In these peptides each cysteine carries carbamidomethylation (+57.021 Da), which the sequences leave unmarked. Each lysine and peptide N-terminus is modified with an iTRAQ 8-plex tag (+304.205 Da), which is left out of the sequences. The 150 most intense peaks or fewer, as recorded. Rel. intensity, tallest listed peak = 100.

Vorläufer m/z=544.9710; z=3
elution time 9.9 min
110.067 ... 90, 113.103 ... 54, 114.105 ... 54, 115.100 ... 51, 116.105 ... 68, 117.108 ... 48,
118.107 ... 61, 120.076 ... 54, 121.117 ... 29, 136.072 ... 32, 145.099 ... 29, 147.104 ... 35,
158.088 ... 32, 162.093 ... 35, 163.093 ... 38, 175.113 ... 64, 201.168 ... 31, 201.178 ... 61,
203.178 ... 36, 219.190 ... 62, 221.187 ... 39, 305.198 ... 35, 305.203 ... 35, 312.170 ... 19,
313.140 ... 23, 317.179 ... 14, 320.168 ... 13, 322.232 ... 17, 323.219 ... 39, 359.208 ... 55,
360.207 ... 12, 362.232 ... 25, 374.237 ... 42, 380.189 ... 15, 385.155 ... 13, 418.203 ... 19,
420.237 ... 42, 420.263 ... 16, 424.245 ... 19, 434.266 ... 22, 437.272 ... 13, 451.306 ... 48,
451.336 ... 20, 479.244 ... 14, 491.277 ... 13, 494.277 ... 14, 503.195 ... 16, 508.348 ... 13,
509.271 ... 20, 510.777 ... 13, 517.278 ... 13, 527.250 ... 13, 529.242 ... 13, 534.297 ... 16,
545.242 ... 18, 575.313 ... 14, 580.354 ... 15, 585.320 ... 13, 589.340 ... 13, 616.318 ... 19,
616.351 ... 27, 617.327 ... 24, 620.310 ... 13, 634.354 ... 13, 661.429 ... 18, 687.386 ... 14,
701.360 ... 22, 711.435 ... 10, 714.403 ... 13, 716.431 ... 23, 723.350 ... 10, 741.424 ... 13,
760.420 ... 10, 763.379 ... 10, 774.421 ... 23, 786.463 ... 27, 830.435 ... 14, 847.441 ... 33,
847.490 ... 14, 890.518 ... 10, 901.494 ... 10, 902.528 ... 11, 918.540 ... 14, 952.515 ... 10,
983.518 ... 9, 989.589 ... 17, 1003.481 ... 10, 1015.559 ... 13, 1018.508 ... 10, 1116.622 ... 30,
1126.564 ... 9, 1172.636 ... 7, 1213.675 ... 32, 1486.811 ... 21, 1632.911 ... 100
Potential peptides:
1. DGRVDAVVVGADR (0.90)
Modifications: only the fixed ones | Molecular formula: C61[13C]7H117N22[15N]O23 | Theoretical neutral mass: 1631.8898 Da | Bond coverage: 6 of 12 | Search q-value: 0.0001 | Taxon: Arachis hypogaea | Observed mass: 1631.891 Da | Order taken from the database: G2-R3, V4-D5, A6-V7, G10-R13
Fragment annotation: 116.11 -> reporter, 118.11 -> reporter, 113.10 -> reporter, 114.11 -> reporter, 117.11 -> reporter, 420.24 -> b1, 847.44 -> b5, 1213.68 -> y12, 1116.62 -> b8, 121.12 -> reporter, 616.35 -> y6, 786.46 -> y8, 418.20 -> y4, 317.18 -> b3(2+), 830.44 -> b5-17, 714.40 -> b4-18, 517.28 -> y5, 983.52 -> y10-17

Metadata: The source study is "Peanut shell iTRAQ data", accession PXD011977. Species sampled: Arachis hypogaea. Sample conditions: run type: fraction series; material: shell; extract: high-pH reversed-phase peptide fraction; itraq channels: mixed treatment conditions. The peptides result from digestion with trypsin. Spectra from TripleTOF 5600.